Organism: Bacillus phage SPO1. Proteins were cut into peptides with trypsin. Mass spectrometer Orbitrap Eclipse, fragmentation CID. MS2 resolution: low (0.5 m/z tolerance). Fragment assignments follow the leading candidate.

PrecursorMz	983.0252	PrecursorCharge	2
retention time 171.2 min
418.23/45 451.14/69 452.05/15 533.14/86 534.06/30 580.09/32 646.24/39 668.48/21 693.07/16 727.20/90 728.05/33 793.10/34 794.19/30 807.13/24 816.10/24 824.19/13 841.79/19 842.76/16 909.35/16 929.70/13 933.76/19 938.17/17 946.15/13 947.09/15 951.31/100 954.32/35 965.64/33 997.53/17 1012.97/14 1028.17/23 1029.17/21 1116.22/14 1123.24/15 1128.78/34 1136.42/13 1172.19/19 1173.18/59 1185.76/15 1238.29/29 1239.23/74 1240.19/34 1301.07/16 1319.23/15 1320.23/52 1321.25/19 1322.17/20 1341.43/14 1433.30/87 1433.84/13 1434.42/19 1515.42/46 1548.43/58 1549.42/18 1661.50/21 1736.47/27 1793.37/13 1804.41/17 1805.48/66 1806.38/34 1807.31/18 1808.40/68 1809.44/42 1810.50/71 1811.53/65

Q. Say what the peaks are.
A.
  451.14 y1
  580.09 y2
  727.20 y3
  1028.17 y6
  1172.19 y8
  1319.23 y9
  418.23 b1
  533.14 b2
  646.24 b3
  793.10 b4
  1123.24 b8
  1238.29 b9
  824.19 y4-H2O
  909.35 a6
  452.05 y1 isotope
  534.06 b2 isotope
  728.05 y3 isotope

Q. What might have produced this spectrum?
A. [+304.2071]-LDIFGSGEDFEK[+304.2071]
Posterior probability: 99%

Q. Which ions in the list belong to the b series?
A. b1, b2, b3, b4, b8 and b9.

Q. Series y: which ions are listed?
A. y1, y2, y3, y6, y8 and y9.

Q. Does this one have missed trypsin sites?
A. No.